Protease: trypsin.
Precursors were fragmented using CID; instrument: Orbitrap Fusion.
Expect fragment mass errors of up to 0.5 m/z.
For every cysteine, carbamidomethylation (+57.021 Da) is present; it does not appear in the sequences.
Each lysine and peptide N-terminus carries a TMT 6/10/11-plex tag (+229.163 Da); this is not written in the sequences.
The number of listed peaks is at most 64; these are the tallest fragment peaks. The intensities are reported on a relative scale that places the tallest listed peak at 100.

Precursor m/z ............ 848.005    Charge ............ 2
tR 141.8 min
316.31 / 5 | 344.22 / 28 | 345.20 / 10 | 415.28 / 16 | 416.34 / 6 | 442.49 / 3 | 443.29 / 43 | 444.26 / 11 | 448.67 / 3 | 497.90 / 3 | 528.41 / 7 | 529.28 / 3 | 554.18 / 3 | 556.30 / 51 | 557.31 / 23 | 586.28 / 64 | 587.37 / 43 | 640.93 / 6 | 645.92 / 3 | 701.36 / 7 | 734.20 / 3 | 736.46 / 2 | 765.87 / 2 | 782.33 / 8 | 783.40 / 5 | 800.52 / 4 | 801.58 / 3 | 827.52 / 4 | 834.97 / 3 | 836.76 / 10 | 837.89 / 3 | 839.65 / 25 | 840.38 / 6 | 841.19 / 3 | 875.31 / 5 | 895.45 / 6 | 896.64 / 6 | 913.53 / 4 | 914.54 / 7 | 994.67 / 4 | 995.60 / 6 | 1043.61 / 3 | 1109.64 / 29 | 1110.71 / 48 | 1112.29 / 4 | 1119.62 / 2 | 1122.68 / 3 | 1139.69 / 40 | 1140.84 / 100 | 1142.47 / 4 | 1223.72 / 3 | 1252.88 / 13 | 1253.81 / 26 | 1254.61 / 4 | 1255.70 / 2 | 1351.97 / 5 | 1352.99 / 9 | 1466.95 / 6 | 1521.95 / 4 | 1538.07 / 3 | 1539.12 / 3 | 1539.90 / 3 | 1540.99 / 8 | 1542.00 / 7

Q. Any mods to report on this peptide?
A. No modifications to list.

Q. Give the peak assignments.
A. y3 (345.20); y6 (586.28); y7 (701.36); y8 (800.52); y9 (913.53); y11 (1139.69); y12 (1252.88); b1 (344.22); b2 (443.29); b3 (556.30); b7 (994.67); b8 (1109.64); y11-NH3 (1122.68); a1 (316.31); a2 (415.28); a3 (528.41); b2 13C (444.26); b3 13C (557.31)

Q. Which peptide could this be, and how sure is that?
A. NVLPELVDLGAAVR
Posterior probability: 0.99

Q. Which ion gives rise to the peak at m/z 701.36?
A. The ion y7 accounts for m/z 701.36: the last 7 residues (DLGAAVR), charge 1+.

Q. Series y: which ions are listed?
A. y3, y6, y7, y8, y9, y11 and y12.

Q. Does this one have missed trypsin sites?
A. No, none.